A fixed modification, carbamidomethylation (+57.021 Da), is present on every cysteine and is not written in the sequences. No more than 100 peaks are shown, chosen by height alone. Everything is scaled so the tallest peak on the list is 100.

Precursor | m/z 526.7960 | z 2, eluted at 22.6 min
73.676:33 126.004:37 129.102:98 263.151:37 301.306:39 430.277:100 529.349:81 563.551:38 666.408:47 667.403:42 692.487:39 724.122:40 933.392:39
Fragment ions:
430.277,y4
529.349,y5
666.408,y6
Best match: EKEHVAALR (high, 90%)
Elemental formula: C45H77N15O14; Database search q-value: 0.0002; Source protein: Uncharacterized protein (LtaPh_3408100, A0A640KRK2); Position in protein: 313-321; Protein's organism: Leishmania tarentolae

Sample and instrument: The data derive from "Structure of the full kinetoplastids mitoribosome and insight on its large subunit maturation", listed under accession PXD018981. The study's record names Leishmania tarentolae and Trypanosoma cruzi cruzi. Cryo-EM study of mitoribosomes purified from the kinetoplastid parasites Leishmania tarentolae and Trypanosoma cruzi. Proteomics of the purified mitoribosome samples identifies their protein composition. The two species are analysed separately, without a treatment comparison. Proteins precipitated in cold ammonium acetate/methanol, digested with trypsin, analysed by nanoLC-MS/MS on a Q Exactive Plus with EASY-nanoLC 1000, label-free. Peptides were generated by digestion with trypsin.